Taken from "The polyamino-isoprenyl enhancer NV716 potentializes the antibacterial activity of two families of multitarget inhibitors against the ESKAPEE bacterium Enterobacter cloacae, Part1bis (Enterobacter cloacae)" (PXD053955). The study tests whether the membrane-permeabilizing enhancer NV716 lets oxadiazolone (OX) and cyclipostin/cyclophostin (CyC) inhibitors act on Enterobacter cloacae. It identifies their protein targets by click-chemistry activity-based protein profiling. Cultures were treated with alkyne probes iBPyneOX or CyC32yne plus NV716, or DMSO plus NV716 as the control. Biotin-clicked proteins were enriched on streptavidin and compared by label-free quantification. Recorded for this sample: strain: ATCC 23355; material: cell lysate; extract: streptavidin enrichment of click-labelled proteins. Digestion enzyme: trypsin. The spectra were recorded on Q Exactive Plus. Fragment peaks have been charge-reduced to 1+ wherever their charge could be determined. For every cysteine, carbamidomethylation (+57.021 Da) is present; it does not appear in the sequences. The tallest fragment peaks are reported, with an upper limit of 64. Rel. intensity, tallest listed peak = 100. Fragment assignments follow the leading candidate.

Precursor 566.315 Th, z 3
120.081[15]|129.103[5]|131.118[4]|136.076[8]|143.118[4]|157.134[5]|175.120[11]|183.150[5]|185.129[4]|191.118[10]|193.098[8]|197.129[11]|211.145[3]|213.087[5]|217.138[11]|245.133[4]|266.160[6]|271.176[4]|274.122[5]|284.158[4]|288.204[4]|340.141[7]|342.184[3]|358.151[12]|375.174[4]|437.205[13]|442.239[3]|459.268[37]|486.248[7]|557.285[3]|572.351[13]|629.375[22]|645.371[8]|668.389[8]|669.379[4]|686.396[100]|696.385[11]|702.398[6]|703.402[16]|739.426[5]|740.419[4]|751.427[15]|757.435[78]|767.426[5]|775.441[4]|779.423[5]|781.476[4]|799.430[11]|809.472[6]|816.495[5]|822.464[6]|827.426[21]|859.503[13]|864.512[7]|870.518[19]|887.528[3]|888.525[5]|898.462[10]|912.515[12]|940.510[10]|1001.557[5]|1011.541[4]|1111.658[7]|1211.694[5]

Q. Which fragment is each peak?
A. {"Y immonium": 136.08, "internal LA-CO": 157.13, "y1": 175.12, "internal PI-CO": 183.15, "internal LA": 185.13, "a2": 193.10, "internal PI": 211.15, "internal IM-CO": 217.14, "internal IM": 245.13, "internal HK": 266.16, "y2-NH3": 271.18, "y2": 288.20, "b3-H2O": 340.14, "internal PIM": 342.18, "b3": 358.15, "y4-NH3": 442.24, "y4": 459.27, "b4": 486.25, "y5": 572.35, "y6": 629.38, "a6": 668.39, "y7": 686.40, "b6": 696.39, "y8": 757.44, "a7": 799.43, "b7": 827.43, "y9": 870.52, "a8": 912.52, "b8": 940.51, "y10": 1001.56, "b9": 1011.54, "y12": 1211.69}

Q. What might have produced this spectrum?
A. GYHKPIMLAGGIGNIR - 0.99

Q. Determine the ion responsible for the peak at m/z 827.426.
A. Identity of m/z 827.426: b7 - the first 7 residues (GYHKPIM), charge 1+.

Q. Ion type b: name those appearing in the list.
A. b3, b4, b6, b7, b8 and b9.

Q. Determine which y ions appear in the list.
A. y1, y2, y4, y5, y6, y7, y8, y9, y10 and y12.

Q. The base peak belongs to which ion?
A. m/z: 686.396 | Ion: y7 | Description: the last 7 residues (GGIGNIR), charge 1+